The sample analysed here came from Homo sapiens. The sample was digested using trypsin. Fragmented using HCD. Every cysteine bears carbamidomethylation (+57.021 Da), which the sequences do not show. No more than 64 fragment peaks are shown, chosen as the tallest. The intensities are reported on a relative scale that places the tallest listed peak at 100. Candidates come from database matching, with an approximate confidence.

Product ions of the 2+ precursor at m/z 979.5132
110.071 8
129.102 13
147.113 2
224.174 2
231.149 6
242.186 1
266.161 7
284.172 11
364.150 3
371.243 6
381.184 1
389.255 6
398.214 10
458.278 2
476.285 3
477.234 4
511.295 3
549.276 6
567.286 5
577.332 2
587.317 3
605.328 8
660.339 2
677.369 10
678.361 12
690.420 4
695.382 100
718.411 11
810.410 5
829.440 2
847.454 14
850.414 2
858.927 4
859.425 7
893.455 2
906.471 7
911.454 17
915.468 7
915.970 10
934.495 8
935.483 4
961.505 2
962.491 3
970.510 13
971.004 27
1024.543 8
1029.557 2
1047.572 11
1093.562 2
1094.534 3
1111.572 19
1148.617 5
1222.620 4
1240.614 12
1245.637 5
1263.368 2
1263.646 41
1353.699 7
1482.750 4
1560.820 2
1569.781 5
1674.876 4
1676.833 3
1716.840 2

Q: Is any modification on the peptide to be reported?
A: Nope.

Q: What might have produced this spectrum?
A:
#1 KLFSELESLTDPSLNHK (firm, 99%)

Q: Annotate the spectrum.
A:
110.07 → imm(H)
129.10 → y(1)-H2O
147.11 → y(1)
224.17 → b(2)-H2O
242.19 → b(2)
266.16 → y(2)-H2O
284.17 → y(2)
364.15 → FSE internal
371.24 → b(3)-H2O
381.18 → y(3)-NH3
389.26 → b(3)
398.21 → y(3)
458.28 → b(4)-H2O
476.29 → b(4)
477.23 → LFSE internal
511.30 → y(4)
549.28 → PSLNH internal
577.33 → a(5)
587.32 → b(5)-H2O
605.33 → b(5)
677.37 → y(6)-H2O
678.36 → y(6)-NH3
690.42 → a(6)
695.38 → y(6)
718.41 → b(6)
810.41 → y(7)
829.44 → b(7)-H2O
847.45 → b(7)
850.41 → y(15)-NH3²⁺
858.93 → y(15)²⁺
859.43 → y(15)²⁺ isotope
893.46 → y(8)-H2O
911.45 → y(8)
915.47 → y(16)²⁺
915.97 → y(16)²⁺ isotope
934.50 → b(8)
970.51 → p-H2O²⁺
971.00 → p-NH3²⁺
1024.54 → y(9)
1029.56 → b(9)-H2O
1047.57 → b(9)
1093.56 → y(10)-H2O
1111.57 → y(10)
1148.62 → b(10)
1240.61 → y(11)
1245.64 → b(11)-H2O
1263.65 → b(11)
1353.70 → y(12)
1482.75 → y(13)
1560.82 → b(14)
1569.78 → y(14)
1716.84 → y(15)